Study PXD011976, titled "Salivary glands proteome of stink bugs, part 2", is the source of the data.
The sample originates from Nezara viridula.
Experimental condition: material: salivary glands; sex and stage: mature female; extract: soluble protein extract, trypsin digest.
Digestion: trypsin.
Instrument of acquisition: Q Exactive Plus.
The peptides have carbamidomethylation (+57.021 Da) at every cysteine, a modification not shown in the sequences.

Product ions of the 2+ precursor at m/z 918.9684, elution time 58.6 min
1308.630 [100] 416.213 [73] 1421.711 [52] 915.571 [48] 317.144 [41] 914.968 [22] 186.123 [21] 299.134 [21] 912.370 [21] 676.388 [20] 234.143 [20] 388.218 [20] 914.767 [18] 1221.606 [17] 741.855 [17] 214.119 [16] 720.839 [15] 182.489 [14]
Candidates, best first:
1) TTNVLSADDMIESLLSK [strong]
Share of listed intensity explained: 72% | Bond coverage: 6 of 16 | Protein: EH domain-containing protein (NEZAVI_LOCUS13449, A0A9P0MVL0) | Location: 31-47 | Organism: Nezara viridula | Order taken from the database: T1-N3, A7-I11, E12-L15, S16-K17
Fragment ions:
| m/z | ion |
|---|---|
| 186.123 | int NV-CO |
| 214.119 | int NV |
| 234.143 | y2 |
| 299.134 | b3-H2O |
| 317.144 | b3 |
| 388.218 | a4 |
| 416.213 | b4 |
| 676.388 | y6 |
| 1221.606 | y11 |
| 1308.630 | y12 |
| 1421.711 | y13 |